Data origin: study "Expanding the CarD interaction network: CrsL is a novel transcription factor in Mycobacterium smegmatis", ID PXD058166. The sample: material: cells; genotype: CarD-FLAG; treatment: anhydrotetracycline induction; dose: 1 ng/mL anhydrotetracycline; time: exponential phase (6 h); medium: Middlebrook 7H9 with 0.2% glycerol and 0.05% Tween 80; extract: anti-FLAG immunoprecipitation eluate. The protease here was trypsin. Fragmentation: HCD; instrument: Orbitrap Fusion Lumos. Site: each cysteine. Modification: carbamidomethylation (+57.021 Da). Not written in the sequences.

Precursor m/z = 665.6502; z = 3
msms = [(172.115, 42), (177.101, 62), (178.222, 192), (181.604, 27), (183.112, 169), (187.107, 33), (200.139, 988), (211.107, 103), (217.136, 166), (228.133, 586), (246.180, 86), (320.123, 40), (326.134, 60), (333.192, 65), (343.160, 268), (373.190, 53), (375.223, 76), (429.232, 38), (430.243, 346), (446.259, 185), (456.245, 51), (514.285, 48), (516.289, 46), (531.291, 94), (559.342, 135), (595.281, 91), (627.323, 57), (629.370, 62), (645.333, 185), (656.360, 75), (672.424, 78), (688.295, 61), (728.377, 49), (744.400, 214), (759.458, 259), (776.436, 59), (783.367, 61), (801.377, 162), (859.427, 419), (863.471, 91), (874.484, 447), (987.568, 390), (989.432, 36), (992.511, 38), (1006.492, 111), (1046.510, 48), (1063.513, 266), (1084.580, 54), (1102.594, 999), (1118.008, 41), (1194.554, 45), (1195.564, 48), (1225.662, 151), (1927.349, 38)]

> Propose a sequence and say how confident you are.
MLAGLGEEMGFDVNTPWK (confidence 0.99)

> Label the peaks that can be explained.
- y2, 333.192
- y3, 430.243
- y4, 531.291
- y5, 645.333
- y6, 744.400
- y7, 859.427
- y8, 1006.492
- y9, 1063.513
- y10, 1194.554
- b4, 373.190
- b8, 801.377
- b10, 989.432
- y5-H2O, 627.323
- b8-H2O, 783.367
- a2, 217.136
- internal GFD, 320.123
- y10 13C, 1195.564
Likely co-fragmented peptide: NLDLDSIIAEVK, 2+, precursor 665.37. Ions: b2 228.133, y2 246.180, b3 343.160, y3 375.223, y4 446.259, b4 456.245, y5 559.342, y6 672.424, y7 759.458, y8 874.484, y9 987.568, y10 1102.594